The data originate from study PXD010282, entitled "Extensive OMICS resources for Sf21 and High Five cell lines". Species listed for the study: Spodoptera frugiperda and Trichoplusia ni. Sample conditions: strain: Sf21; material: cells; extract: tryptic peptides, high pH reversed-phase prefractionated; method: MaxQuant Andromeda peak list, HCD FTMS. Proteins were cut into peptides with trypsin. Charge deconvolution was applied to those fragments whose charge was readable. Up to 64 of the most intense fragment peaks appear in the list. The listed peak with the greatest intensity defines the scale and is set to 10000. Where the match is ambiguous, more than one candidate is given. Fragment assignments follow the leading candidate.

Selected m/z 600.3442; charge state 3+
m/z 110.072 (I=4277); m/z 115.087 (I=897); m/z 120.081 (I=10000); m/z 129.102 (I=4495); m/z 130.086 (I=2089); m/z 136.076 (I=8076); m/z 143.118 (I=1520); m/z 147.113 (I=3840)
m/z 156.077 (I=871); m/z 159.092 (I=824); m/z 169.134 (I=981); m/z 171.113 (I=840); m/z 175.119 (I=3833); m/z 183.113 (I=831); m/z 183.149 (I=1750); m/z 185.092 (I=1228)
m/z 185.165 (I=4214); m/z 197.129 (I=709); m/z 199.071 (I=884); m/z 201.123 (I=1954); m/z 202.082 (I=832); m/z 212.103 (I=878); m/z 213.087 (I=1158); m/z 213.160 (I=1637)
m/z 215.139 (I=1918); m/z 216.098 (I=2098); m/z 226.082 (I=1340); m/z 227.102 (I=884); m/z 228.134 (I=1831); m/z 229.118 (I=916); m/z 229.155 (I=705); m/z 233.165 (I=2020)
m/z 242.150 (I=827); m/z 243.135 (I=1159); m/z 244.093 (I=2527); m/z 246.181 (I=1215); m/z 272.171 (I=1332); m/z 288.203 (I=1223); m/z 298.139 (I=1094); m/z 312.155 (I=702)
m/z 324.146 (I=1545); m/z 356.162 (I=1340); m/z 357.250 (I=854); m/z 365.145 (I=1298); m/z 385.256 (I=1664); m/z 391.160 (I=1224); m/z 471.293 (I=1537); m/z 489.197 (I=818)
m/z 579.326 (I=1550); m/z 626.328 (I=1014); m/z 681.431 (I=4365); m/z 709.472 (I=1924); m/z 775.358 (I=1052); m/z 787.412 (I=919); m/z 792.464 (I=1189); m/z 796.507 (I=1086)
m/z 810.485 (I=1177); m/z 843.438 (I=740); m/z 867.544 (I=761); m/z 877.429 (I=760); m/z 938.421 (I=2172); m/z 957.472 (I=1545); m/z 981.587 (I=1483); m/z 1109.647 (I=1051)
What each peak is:
136.076 → imm(Y)
175.119 → y1
185.165 → a2
213.160 → b2
288.203 → y2
365.145 → internal NSY
385.256 → y3
709.472 → y6
796.507 → y7
867.544 → y8
981.587 → y9
1109.647 → y10
Ranked matches: {"IVNSYLQNASPVKPLR": "99%"}
PTMs: none; Theoretical neutral mass: 1798.0101 Da; Error: +0.4 ppm; Explained intensity: 25%; Observed mass: 1798.011 Da; Residues whose order the peaks leave open: I1-V2, N3-L6, P11-K13